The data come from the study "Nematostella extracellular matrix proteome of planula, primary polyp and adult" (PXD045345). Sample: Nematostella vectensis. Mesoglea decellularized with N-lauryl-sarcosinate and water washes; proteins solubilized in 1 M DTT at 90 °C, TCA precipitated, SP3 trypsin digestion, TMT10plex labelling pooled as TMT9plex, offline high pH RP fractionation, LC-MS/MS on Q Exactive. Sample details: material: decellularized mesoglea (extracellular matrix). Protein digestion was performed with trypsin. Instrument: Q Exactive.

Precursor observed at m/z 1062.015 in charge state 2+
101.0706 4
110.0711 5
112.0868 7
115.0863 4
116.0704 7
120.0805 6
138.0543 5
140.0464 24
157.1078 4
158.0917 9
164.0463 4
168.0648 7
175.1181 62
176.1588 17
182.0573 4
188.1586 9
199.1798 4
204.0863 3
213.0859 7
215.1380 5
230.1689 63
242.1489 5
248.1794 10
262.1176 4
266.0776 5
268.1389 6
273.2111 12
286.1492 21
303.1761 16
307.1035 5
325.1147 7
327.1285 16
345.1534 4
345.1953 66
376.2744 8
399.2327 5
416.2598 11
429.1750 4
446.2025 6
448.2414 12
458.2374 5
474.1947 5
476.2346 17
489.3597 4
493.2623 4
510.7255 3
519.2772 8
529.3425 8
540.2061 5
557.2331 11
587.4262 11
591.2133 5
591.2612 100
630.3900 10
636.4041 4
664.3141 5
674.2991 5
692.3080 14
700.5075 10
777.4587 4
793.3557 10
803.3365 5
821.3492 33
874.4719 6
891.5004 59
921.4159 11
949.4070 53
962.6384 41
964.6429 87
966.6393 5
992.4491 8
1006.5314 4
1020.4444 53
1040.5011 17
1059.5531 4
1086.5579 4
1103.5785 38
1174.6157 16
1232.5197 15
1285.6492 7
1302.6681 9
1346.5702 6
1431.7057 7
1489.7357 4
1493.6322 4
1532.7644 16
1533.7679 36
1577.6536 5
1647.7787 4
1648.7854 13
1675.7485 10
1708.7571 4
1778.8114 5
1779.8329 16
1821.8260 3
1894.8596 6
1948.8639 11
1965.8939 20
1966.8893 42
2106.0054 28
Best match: [TMT6plex]-DMDTEQAPDNFTLIQR
P(correct): 0.99
Lower-ranked matches: n/a
Modified residues: a TMT 6/10/11-plex tag on the N-terminus | Calculated monoisotopic mass: 2122.0204 Da | Bonds covered: 15 of 15 | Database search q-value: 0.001 | Organism: Nematostella vectensis | Specificity: one end was not made by the enzyme
Fragment assignments: b3 (591.2612); b1 (345.1953); intact tag (230.1689); y1 (175.1181); y7 (891.5004); b6 (949.4070); b7 (1020.4444); y9 (1103.5785); b5 (821.3492); y2-NH3 (286.1492); b2 (476.2346); y10 (1174.6157); y13 (1532.7644); PDN internal (327.1285); y2 (303.1761); b9 (1232.5197); b4 (692.3080); a2 (448.2414); a6 (921.4159); y3 (416.2598); a5 (793.3557); y5 (630.3900); y1-NH3 (158.0917); y11 (1302.6681); a7 (992.4491); y4 (529.3425); imm(R-NH3) (112.0868); PD internal (213.0859); y11-NH3 (1285.6492); y12 (1431.7057); imm(F) (120.0805); y7-NH3 (874.4719); b10 (1346.5702); a4 (664.3141); IQ internal (242.1489); PDNF internal (474.1947); b4-H2O (674.2991); y3-NH3 (399.2327); b12-NH3 (1577.6536); TL internal (215.1380); b5-H2O (803.3365); y6 (777.4587); y14 (1647.7787); b11 (1493.6322); y1-H2O (157.1078); NF internal (262.1176); imm(Q) (101.0706); y9-NH3 (1086.5579); y8 (1006.5314)